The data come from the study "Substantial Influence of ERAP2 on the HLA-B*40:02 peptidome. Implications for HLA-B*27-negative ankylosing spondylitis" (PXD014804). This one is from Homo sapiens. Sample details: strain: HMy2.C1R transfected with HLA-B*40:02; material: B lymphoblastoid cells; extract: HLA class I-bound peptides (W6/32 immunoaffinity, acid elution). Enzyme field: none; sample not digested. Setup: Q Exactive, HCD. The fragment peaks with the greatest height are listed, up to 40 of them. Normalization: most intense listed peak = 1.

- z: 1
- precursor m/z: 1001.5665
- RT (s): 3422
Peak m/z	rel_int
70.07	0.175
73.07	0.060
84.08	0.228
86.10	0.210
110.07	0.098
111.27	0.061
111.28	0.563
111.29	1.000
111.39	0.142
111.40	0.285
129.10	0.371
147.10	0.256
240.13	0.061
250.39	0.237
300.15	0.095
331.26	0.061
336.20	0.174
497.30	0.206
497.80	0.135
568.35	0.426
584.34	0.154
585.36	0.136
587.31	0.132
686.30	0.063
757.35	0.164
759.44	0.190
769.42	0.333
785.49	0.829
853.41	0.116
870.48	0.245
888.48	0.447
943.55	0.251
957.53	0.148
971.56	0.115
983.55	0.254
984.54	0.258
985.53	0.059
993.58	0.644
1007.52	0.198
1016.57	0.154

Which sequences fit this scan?
SESLPVRTL
Match confidence: high

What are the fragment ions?
y5 (585.36); y7 +SL (785.49); b7 (769.42); b8 +T (870.48); y5-17 (568.35); prec-18 (983.55); prec-17 (984.54); Imm-P (70.07); Imm-L/I (86.10)